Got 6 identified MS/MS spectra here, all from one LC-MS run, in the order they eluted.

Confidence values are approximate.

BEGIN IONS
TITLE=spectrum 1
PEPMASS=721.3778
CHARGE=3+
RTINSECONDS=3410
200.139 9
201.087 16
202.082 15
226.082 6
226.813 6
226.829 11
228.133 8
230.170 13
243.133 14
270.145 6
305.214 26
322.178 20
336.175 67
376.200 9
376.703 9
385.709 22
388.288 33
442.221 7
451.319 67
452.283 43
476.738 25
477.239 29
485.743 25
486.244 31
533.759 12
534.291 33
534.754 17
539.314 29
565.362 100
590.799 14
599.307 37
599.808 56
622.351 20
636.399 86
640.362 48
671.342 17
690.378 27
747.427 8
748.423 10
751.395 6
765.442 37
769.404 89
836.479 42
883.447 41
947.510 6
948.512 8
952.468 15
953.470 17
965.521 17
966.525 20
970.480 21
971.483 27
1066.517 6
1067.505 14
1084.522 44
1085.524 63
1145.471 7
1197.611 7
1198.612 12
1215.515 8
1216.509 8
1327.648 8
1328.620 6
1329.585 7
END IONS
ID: [+304.2071]-FSTENSNLEAEANK[+304.2071]
Posterior probability: 0.99
Runners-up: none
Intensity explained: 56% | Precursor neutral mass: 2161.112 Da
Peak identities:
m/z 451.319: y(1)
m/z 565.362: y(2)
m/z 636.399: y(3)
m/z 765.442: y(4)
m/z 836.479: y(5)
m/z 965.521: y(6)
m/z 452.283: b(1)
m/z 539.314: b(2)
m/z 640.362: b(3)
m/z 769.404: b(4)
m/z 883.447: b(5)
m/z 970.480: b(6)
m/z 1084.522: b(7)
m/z 1197.611: b(8)
m/z 747.427: y(4)-H2O
m/z 947.510: y(6)-H2O
m/z 622.351: b(3)-H2O
m/z 751.395: b(4)-H2O
m/z 952.468: b(6)-H2O
m/z 1066.517: b(7)-H2O
m/z 1067.505: b(7)-NH3
m/z 200.139: internal NL-CO
m/z 201.087: internal EA
m/z 202.082: internal NS
m/z 228.133: internal NL
m/z 243.133: internal LE
m/z 305.214: cleaved tag
m/z 953.470: b(6)-H2O isotope
m/z 966.525: y(6) isotope

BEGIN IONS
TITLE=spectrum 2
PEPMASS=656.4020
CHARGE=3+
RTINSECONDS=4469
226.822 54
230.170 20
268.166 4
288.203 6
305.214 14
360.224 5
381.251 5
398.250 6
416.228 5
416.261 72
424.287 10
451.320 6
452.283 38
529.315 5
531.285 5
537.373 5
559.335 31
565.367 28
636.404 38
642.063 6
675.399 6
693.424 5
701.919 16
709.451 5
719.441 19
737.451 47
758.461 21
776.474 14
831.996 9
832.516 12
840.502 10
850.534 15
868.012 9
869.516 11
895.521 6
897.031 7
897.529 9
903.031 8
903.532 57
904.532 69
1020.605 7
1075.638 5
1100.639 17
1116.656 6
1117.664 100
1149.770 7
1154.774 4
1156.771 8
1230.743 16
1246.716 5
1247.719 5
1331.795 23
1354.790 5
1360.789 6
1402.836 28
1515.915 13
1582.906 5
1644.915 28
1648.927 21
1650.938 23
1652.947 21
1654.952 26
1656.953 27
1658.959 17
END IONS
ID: [+304.2071]-FLATLPGK[+304.2071]DQLR
Posterior probability: 0.99
Runners-up: none
Intensity explained: 54% | Precursor neutral mass: 1966.184 Da
Peak identities:
m/z 288.203: y(2)
m/z 416.261: y(3)
m/z 531.285: y(4)
m/z 1020.605: y(6)
m/z 1117.664: y(7)
m/z 559.335: y(7)²⁺
m/z 1230.743: y(8)
m/z 1331.795: y(9)
m/z 1402.836: y(10)
m/z 701.919: y(10)²⁺
m/z 1515.915: y(11)
m/z 758.461: y(11)²⁺
m/z 452.283: b(1)
m/z 565.367: b(2)
m/z 636.404: b(3)
m/z 737.451: b(4)
m/z 850.534: b(5)
m/z 776.474: b(9)²⁺
m/z 840.502: b(10)²⁺
m/z 398.250: y(3)-H2O
m/z 1100.639: y(7)-NH3
m/z 719.441: b(4)-H2O
m/z 832.516: b(5)-H2O
m/z 424.287: a(1)
m/z 537.373: a(2)
m/z 709.451: a(4)
m/z 268.166: internal LPG
m/z 305.214: cleaved tag

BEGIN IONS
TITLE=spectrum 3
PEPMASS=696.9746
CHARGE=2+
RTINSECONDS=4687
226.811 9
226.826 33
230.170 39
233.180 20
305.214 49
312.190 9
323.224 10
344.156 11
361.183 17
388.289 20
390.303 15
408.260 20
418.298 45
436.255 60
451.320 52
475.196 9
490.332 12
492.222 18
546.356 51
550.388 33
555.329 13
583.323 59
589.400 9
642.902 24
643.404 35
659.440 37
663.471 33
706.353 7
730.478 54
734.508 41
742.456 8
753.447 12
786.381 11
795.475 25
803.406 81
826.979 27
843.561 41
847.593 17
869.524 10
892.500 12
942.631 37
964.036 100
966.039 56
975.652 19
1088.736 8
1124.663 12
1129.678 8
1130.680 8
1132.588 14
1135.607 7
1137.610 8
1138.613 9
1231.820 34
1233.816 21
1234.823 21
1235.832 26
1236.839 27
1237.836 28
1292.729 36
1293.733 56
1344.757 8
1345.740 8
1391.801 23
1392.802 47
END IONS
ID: [+304.2071]-LQIALVK[+304.2071]
Posterior probability: 0.99
Runners-up: none
Intensity explained: 31% | Precursor neutral mass: 1391.935 Da
Peak identities:
m/z 451.320: y(1)
m/z 550.388: y(2)
m/z 663.471: y(3)
m/z 734.508: y(4)
m/z 847.593: y(5)
m/z 975.652: y(6)
m/z 418.298: b(1)
m/z 546.356: b(2)
m/z 659.440: b(3)
m/z 730.478: b(4)
m/z 843.561: b(5)
m/z 942.631: b(6)
m/z 390.303: a(1)
m/z 305.214: cleaved tag
Probable co-eluting peptide: [+304.2071]-MFIVGK[+304.2071]PTIMGER, charge 3, m/z 696.40; its peaks: y(3) 361.183, y(4) 492.222, b(2) 583.323, y(6) 706.353, b(4) 795.475, y(7) 803.406, y(9) 1292.729, y(10) 1391.801

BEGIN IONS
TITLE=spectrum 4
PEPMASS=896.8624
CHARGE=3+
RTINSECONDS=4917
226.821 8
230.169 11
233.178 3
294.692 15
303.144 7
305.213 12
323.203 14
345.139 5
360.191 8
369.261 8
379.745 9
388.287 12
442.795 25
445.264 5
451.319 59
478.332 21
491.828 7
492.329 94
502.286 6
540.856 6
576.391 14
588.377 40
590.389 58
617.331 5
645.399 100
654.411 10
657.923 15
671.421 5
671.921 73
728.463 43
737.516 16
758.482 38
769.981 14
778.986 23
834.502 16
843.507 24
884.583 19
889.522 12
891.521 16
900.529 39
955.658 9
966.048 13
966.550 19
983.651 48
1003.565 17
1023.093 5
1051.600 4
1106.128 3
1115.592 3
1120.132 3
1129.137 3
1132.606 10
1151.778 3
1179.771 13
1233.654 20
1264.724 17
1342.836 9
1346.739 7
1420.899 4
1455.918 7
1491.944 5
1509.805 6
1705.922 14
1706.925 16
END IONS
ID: [+304.2071]-K[+304.2071]FVPVYITENMIGHK[+304.2071]
Posterior probability: 0.99
Runners-up: none
Intensity explained: 86% | Precursor neutral mass: 2687.565 Da
Peak identities:
m/z 451.319: y(1)
m/z 588.377: y(2)
m/z 294.692: y(2)²⁺
m/z 645.399: y(3)
m/z 323.203: y(3)²⁺
m/z 758.482: y(4)
m/z 379.745: y(4)²⁺
m/z 889.522: y(5)
m/z 445.264: y(5)²⁺
m/z 1003.565: y(6)
m/z 502.286: y(6)²⁺
m/z 1132.606: y(7)
m/z 1233.654: y(8)
m/z 617.331: y(8)²⁺
m/z 1346.739: y(9)
m/z 1509.805: y(10)
m/z 1705.922: y(12)
m/z 737.516: b(1)
m/z 369.261: b(1)²⁺
m/z 884.583: b(2)
m/z 442.795: b(2)²⁺
m/z 983.651: b(3)
m/z 492.329: b(3)²⁺
m/z 540.856: b(4)²⁺
m/z 1179.771: b(5)
m/z 590.389: b(5)²⁺
m/z 1342.836: b(6)
m/z 671.921: b(6)²⁺
m/z 1455.918: b(7)
m/z 728.463: b(7)²⁺
m/z 778.986: b(8)²⁺
m/z 843.507: b(9)²⁺
m/z 900.529: b(10)²⁺
m/z 966.048: b(11)²⁺
m/z 769.981: b(8)-H2O²⁺
m/z 834.502: b(9)-H2O²⁺
m/z 891.521: b(10)-H2O²⁺
m/z 955.658: a(3)
m/z 1151.778: a(5)
m/z 345.139: internal TEN
m/z 360.191: internal PVY
m/z 305.213: cleaved tag
m/z 966.550: b(11)²⁺ isotope
m/z 1706.925: y(12) isotope

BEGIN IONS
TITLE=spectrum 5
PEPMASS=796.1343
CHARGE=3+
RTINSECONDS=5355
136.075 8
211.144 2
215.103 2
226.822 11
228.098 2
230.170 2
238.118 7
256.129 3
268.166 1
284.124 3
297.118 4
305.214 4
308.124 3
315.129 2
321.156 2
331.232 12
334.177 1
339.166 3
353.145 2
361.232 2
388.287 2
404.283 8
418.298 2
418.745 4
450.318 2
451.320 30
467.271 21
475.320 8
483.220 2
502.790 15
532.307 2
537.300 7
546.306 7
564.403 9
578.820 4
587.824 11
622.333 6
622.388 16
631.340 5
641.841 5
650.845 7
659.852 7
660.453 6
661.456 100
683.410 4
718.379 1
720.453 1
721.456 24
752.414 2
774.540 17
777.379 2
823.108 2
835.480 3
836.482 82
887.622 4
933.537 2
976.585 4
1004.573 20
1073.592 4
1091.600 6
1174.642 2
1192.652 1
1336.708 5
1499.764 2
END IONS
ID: [+304.2071]-VAFVDPASTSGYLLPLK[+304.2071]
Posterior probability: 0.99
Runners-up: none
Intensity explained: 70% | Precursor neutral mass: 2385.381 Da
Peak identities:
m/z 451.320: y(1)
m/z 564.403: y(2)
m/z 661.456: y(3)
m/z 331.232: y(3)²⁺
m/z 774.540: y(4)
m/z 887.622: y(5)
m/z 404.283: b(1)
m/z 475.320: b(2)
m/z 622.388: b(3)
m/z 721.456: b(4)
m/z 836.482: b(5)
m/z 933.537: b(6)
m/z 1004.573: b(7)
m/z 1091.600: b(8)
m/z 1192.652: b(9)
m/z 1336.708: b(11)
m/z 1499.764: b(12)
m/z 1073.592: b(8)-H2O
m/z 1174.642: b(9)-H2O
m/z 211.144: internal LP
m/z 215.103: internal VD
m/z 238.118: internal PAS-H2O
m/z 256.129: internal PAS
m/z 284.124: internal DPA
m/z 308.124: internal SGY
m/z 334.177: internal GYL
m/z 136.075: imm Y
m/z 305.214: cleaved tag

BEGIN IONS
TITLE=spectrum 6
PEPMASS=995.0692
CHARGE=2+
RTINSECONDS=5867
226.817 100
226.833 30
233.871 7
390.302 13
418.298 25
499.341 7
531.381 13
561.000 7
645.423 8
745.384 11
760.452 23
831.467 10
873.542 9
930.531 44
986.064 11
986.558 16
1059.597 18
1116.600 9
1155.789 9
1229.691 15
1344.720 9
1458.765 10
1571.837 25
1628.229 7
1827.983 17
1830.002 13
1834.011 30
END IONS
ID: [+304.2071]-ILNDLADVLGATVGASR
Posterior probability: 0.90
Runners-up: none
Intensity explained: 52% | Precursor neutral mass: 1988.124 Da
Peak identities:
m/z 831.467: y(9)
m/z 930.531: y(10)
m/z 1116.600: y(12)
m/z 1229.691: y(13)
m/z 1344.720: y(14)
m/z 1458.765: y(15)
m/z 1571.837: y(16)
m/z 418.298: b(1)
m/z 531.381: b(2)
m/z 645.423: b(3)
m/z 760.452: b(4)
m/z 873.542: b(5)
m/z 1059.597: b(7)
m/z 390.302: a(1)
m/z 986.064: precursor-H2O²⁺
m/z 986.558: precursor-NH3²⁺

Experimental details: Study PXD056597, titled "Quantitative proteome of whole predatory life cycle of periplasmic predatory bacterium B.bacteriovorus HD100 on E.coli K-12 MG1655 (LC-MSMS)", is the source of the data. The sample was prepared from Bdellovibrio bacteriovorus HD100. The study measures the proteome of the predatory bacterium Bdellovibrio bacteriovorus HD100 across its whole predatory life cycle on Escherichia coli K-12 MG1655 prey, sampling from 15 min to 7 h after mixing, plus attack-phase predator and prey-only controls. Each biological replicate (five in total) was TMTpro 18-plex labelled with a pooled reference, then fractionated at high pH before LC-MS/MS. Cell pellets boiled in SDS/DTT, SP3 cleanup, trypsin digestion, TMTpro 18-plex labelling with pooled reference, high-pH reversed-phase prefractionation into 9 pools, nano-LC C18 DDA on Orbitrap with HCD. Digested with trypsin. Acquisition instrument: Orbitrap Fusion Lumos.